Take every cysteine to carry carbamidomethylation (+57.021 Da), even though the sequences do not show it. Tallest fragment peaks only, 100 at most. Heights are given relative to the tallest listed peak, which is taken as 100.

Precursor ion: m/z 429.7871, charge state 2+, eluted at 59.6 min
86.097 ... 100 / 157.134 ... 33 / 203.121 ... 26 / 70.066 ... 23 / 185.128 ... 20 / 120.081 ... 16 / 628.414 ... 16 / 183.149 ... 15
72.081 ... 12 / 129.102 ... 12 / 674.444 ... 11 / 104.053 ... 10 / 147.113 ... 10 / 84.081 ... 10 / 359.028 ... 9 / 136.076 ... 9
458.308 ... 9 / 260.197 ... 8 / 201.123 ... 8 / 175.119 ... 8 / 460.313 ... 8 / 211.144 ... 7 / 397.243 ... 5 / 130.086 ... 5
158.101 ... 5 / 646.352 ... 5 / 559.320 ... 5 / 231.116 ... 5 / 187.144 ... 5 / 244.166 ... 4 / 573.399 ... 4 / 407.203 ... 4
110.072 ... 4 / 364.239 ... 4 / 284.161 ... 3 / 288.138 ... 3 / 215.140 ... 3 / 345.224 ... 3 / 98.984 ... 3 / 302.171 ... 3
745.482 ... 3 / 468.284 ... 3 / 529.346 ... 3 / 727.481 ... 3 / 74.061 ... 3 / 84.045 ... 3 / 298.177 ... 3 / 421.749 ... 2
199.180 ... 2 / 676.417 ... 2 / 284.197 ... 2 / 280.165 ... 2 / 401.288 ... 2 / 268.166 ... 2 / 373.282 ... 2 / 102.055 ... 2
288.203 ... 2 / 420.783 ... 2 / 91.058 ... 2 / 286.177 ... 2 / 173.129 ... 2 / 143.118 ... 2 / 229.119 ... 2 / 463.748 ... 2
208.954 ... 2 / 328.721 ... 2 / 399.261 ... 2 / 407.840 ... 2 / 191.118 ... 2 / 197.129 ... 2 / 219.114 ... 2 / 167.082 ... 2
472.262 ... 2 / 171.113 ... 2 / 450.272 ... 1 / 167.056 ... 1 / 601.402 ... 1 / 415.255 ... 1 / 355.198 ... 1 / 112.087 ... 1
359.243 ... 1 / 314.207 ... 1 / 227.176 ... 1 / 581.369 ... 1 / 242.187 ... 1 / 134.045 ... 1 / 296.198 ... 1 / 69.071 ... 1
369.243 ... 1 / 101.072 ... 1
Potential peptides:
#1 LATLSILK: 99%
PTMs: none
Elemental formula: C40H75N9O11
Error: +1.2 ppm
Intensity explained: 52%
Bond coverage: 7 of 7
Observed mass: 857.560 Da
Peak identities: 74.061 -> imm(T), 84.081 -> imm(K-NH3), 86.097 -> imm(L/I), 129.102 -> y1-H2O, 130.086 -> y1-NH3, 147.113 -> y1, 157.134 -> a2, 173.129 -> LS-CO internal, 185.128 -> b2, 187.144 -> TL-CO internal, 197.129 -> TL-H2O internal, 199.180 -> IL-CO internal, 201.123 -> LS internal, 215.140 -> TL internal, 227.176 -> IL internal, 242.187 -> y2-H2O, 260.197 -> y2, 268.166 -> b3-H2O, 284.161 -> TLS-H2O internal, 286.177 -> b3, 296.198 -> LSI-H2O internal, 302.171 -> TLS internal, 314.207 -> LSI internal, 328.721 -> y6-H2O 2+, 364.239 -> y7-H2O 2+, 373.282 -> y3, 399.261 -> b4, 415.255 -> TLSI internal, 420.783 -> prec-H2O 2+, 460.313 -> y4, 468.284 -> b5-H2O, 573.399 -> y5, 581.369 -> b6-H2O, 674.444 -> y6, 745.482 -> y7
Apparently also in the isolation window: MVGLIIGR (2+), giving 175.119 -> y1, 231.116 -> b2, 288.138 -> b3, 345.224 -> y3, 458.308 -> y4, 628.414 -> y6, 727.481 -> y7

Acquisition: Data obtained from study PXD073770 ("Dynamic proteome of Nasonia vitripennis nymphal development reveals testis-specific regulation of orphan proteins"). Species sampled: Nasonia vitripennis. Enzyme: trypsin. Data acquired on Q Exactive HF.